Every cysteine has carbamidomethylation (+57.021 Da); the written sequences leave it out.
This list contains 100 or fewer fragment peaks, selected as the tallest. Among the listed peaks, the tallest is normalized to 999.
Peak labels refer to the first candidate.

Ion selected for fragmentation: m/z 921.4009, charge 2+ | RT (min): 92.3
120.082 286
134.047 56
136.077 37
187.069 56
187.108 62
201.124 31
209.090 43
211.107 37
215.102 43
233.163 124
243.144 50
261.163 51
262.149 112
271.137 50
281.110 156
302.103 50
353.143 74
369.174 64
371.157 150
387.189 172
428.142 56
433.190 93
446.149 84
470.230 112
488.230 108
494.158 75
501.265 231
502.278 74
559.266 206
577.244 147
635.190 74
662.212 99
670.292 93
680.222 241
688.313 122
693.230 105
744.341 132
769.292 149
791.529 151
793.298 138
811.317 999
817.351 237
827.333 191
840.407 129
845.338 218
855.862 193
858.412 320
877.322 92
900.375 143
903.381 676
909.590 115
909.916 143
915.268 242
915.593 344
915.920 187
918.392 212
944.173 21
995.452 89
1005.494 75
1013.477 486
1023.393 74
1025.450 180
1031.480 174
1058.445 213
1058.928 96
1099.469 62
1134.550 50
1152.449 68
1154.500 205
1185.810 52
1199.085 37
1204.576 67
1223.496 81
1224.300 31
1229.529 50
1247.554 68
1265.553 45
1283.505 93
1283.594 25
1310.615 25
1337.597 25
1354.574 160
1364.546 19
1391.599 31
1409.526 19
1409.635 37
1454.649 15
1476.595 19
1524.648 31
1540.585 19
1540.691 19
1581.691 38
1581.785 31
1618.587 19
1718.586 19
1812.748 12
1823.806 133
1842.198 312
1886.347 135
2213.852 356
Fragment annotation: 187.108 [a_2], 215.102 [b_2], 371.157 [b_4-H2O], 387.189 [internal-SVAE], 433.190 [y_4], 470.230 [b_5-H2O], 488.230 [b_5], 559.266 [b_6], 577.244 [y_6], 670.292 [b_7-H2O], 688.313 [b_7], 793.298 [y_8-H2O], 811.317 [y_8], 817.351 [b_8], 918.392 [b_9], 1013.477 [b_10-H2O], 1025.450 [y_10], 1031.480 [b_10], 1154.500 [y_11], 1247.554 [b_12-H2O], 1265.553 [b_12], 1354.574 [y_13], 1391.599 [b_14-H2O], 1409.635 [b_14], 1524.648 [b_15], 1540.691 [y_15]
Assignment: DVSSVAEETISM[Oxidation]GSDGEL
Confidence in the match: firm, 99%
Chemical formula: C73H120N18O35S | Precursor mass error: -0.6 ppm | Backbone bonds with an ion: 11 of 17 | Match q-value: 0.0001 | Observed mass: 1840.787 Da | Order not fixed by the main ion series: D1-V2, S4-V5, S11-M12, G13-S14, G16-L18

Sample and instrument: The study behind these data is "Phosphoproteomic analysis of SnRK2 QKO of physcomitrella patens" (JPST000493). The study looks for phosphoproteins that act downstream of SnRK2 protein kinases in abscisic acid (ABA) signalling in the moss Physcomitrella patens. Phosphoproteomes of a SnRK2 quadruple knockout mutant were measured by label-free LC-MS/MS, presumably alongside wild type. Sample details: organism: Physcomitrella patens. Digestion was done with trypsin. For these measurements the instrument was TripleTOF 5600.